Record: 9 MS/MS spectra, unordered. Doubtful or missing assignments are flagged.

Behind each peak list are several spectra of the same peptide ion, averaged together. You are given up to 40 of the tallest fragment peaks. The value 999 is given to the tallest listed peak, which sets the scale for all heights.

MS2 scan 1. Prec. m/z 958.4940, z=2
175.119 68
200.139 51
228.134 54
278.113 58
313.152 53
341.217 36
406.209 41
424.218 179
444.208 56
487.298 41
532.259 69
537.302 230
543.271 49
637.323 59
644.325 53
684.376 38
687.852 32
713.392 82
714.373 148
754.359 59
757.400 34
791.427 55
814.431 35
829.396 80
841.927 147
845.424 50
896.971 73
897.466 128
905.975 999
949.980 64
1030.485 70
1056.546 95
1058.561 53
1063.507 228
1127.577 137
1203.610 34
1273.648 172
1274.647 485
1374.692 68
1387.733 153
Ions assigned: 714.373 [y6], 949.980 [prec-NH3++], 444.208 [b4], 228.134 [b2], 644.325 [b6], 200.139 [a2], 543.271 [b5], 341.217 [y3]
Interpretation: NITDVTPIPHNGC(cam)RPPK
How sure: good
Theoretical neutral mass: 1914.9734 Da | Protein: Small ribosomal subunit protein uS11 (rpsK, P0A7R9) | Species: Escherichia coli

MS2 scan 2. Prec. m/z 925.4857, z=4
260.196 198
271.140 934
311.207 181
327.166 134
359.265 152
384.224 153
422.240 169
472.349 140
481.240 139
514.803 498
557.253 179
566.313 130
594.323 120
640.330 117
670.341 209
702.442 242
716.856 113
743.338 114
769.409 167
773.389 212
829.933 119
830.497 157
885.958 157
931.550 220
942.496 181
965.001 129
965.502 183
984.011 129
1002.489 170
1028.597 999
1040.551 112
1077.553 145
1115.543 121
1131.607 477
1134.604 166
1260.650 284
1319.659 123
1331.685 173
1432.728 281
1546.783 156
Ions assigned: 1028.597 [y9], 514.803 [y9++], 702.442 [y6], 931.550 [y8], 670.341 [internal PTQTEI], 260.196 [y2], 557.253 [internal PTQTE], 830.497 [y7], 359.265 [y3], 472.349 [y4], 327.166 [internal PTQ]
Interpretation: NVINLSLGFSHPVDHQLPAGITAEC(cam)PTQTEIVLK
How sure: tentative

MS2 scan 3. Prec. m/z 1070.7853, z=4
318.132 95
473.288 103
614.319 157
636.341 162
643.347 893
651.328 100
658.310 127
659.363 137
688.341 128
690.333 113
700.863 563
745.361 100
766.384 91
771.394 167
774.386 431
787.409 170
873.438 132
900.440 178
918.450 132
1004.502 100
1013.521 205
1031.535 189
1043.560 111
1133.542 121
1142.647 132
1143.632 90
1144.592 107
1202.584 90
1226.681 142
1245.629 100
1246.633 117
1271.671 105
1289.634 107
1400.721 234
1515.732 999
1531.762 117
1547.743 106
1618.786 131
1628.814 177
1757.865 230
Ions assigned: 1515.732 [y14], 643.347 [y6], 774.386 [y7], 1757.865 [y16], 1628.814 [y15], 614.319 [internal FYFR], 1133.542 [y10], 1289.634 [y12], 1004.502 [y9], 1245.629 [b32+++], 318.132 [internal TTD]
Interpretation: PFFKGYRPQFYFRTTDVTGTIELPEGVEMVMPGDNIK
How sure: good
Theoretical neutral mass: 4279.1122 Da

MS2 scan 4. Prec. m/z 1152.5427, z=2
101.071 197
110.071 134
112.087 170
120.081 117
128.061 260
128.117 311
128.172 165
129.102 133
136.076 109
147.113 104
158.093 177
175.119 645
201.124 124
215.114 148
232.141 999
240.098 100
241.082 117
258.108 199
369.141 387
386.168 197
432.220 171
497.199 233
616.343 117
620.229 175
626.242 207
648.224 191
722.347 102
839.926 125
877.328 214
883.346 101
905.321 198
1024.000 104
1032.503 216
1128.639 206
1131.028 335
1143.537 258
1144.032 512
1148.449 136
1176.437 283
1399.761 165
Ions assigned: 175.119 [y1], 1144.032 [prec-NH3++], 1143.537 [prec-H2O++], 877.328 [b8], 258.108 [internal ADA], 158.093 [y1-NH3], 432.220 [y4], 112.087 [R-NH3 immonium], 616.343 [y6]
Interpretation: PAVC(cam)MAC(cam)SGPGATN(deam)LVTAIADAR
How sure: tentative

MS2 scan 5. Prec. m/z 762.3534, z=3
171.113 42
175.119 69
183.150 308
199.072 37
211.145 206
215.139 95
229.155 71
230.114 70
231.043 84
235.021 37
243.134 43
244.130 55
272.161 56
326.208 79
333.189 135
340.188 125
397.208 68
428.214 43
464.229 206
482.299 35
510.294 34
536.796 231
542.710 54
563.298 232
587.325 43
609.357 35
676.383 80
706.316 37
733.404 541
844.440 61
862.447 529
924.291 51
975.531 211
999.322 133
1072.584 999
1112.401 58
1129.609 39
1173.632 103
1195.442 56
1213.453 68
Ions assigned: 1072.584 [y10], 733.404 [y7], 862.447 [y8], 183.150 [internal PL-CO], 563.298 [y5], 536.796 [y10++], 975.531 [y9], 464.229 [y4], 211.145 [internal PL], 333.189 [y3], 340.188 [internal PLE], 1173.632 [y11], 215.139 [internal LE-CO], 676.383 [y6], 175.119 [y1], 397.208 [internal PLEG], 844.440 [y8-H2O], 243.134 [internal LE], 587.325 [y11++], 171.113 [internal GL], 609.357 [internal PLEGLV], 510.294 [internal PLEGL]
Interpretation: N(deam)GTSIDTSM(ox)GMTPLEGLVMGTR
How sure: tentative
Alternatives: N(deam)GTSIDTSMGM(ox)TPLEGLVMGTR (speculative)
Localization is not certain.

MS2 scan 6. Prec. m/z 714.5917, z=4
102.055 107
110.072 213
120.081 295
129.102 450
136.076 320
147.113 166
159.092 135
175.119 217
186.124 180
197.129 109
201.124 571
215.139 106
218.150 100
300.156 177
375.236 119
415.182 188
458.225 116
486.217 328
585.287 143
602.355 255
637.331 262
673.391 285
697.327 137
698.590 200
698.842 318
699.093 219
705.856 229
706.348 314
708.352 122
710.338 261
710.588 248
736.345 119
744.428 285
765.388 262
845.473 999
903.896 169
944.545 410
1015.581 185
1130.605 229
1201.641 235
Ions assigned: 698.842 [prec-CH4SO++++ isotope], 120.081 [F immonium], 637.331 [y5], 765.388 [y6], 710.338 [prec-NH3++++], 710.588 [prec-NH3++++ isotope], 699.093 [prec-CH4SO++++ 2nd isotope], 175.119 [y1], 110.072 [H immonium], 698.590 [prec-CH4SO++++], 903.896 [b15++], 708.352 [a6], 736.345 [b6], 375.236 [y3], 102.055 [E immonium]
Interpretation: M(ox)RFGIDMNTDHTLEEVGKQFDVTR
How sure: fair
Alternatives: MRFGIDM(ox)NTDHTLEEVGKQFDVTR (speculative)
Localization is not certain.

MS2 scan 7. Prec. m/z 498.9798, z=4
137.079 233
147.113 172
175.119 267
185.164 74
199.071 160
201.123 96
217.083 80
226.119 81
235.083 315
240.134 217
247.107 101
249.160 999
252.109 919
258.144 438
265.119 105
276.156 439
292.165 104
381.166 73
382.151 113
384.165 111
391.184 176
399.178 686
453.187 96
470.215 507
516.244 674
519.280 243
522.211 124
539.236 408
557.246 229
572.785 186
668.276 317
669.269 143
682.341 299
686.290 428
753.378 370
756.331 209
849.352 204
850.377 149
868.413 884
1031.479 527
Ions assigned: 252.109 [b2], 868.413 [y7], 399.178 [b3], 470.215 [b4], 276.156 [y2], 258.144 [y2-H2O], 686.290 [b6], 539.236 [b5-H2O], 753.378 [y6], 668.276 [b6-H2O], 235.083 [b2-NH3], 682.341 [y5], 519.280 [y4], 557.246 [b5], 849.352 [b7], 572.785 [y9++], 391.184 [y3], 147.113 [y1], 199.071 [internal SE-H2O], 669.269 [b6-NH3], 382.151 [b3-NH3], 292.165 [internal YK], 453.187 [b4-NH3], 217.083 [internal SE], 381.166 [b3-H2O]
Interpretation: NHFASEYIYN(deam)AYKDEK
How sure: firm
Theoretical neutral mass: 1991.8901 Da | Protein: Bifunctional aldehyde-alcohol dehydrogenase AdhE (adhE, P0A9Q7) | Species: Escherichia coli

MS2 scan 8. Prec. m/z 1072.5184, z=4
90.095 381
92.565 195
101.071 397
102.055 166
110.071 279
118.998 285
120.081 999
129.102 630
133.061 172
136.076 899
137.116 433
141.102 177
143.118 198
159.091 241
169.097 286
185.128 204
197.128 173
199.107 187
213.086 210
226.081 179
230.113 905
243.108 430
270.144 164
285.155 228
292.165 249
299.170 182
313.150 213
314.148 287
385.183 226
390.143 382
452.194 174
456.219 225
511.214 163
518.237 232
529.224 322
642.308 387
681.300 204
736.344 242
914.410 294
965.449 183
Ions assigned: 120.081 [F immonium], 230.113 [y2], 136.076 [Y immonium], 243.108 [b2], 101.071 [Q immonium], 642.308 [internal PTDSQI], 390.143 [y3], 529.224 [internal PTDSQ], 914.410 [b10], 314.148 [b3], 292.165 [internal YK], 518.237 [y4], 285.155 [internal GQV], 385.183 [b4], 456.219 [b5], 313.150 [internal PSQ], 213.086 [y2-NH3], 681.300 [y5], 199.107 [internal PT], 965.449 [y8], 299.170 [internal IGQ], 226.081 [b2-NH3], 452.194 [internal YKC(cam)], 197.128 [internal VP], 133.061 [y1]
Interpretation: NQAAAMGGNVIYGISSPSQGMLSSFVPTDSQIIGQVYKC(cam)PN
How sure: good
Theoretical neutral mass: 4286.0446 Da | Protein: Uncharacterized protein YjeI (yjeI, P0AF70) | Species: Escherichia coli

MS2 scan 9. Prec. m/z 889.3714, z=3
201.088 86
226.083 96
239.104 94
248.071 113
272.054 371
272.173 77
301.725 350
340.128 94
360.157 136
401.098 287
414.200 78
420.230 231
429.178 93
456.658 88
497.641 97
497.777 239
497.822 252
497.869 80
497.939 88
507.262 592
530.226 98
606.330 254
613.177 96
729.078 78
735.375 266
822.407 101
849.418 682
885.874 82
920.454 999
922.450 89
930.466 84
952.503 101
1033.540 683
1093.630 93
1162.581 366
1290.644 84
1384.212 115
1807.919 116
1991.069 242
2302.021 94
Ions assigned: 920.454 [y8], 1033.540 [y9], 849.418 [y7], 507.262 [y4], 1162.581 [y10], 735.375 [y6], 606.330 [y5], 420.230 [y3], 360.157 [internal PDF], 248.071 [internal SC(cam)], 201.088 [internal AE], 1290.644 [y11], 414.200 [internal ANEV]
Interpretation: MST(ph)PDFSTAEN(deam)NQELANEVSC(cam)LK
How sure: speculative
Alternatives: MSTPDFS(ph)TAEN(deam)NQELANEVSC(cam)LK (speculative); MS(ph)TPDFSTAEN(deam)NQELANEVSC(cam)LK (speculative); MS(ph)TPDFSTAENN(deam)QELANEVSC(cam)LK (speculative)
Localization is not certain.

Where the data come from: Taxon: Escherichia coli. The technique used to fragment the peptides was HCD.